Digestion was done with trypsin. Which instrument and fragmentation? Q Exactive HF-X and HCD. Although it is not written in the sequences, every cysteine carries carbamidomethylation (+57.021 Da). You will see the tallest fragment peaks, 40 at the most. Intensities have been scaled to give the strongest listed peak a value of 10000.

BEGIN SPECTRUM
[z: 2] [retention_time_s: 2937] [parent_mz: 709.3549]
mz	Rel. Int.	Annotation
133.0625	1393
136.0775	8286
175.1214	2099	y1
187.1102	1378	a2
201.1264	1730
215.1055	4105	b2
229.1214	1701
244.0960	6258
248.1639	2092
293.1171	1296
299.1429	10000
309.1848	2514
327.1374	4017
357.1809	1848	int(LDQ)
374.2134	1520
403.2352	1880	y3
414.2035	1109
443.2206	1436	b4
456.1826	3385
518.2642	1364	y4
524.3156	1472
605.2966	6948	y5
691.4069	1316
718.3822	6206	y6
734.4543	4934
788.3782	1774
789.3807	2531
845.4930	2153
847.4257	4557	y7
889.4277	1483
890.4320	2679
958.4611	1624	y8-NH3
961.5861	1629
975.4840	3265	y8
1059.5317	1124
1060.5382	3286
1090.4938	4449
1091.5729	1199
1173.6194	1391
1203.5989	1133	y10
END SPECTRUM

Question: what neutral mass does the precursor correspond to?
Multiplying (m/z − 1.00728) by 2 gives a neutral mass of 1416.695 Da.

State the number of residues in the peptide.
Peptide length = 12 residues.

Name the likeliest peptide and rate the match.
VDLDQEISDVER (prob. 0.99)
Probable second peptide in the scan: YYEVQPIYITK (2+, m/z 708.88): y2 = 248.1639, b2 = 327.1374, b3 = 456.1826, y4 = 524.3156, y6 = 734.4543, y8 = 961.5861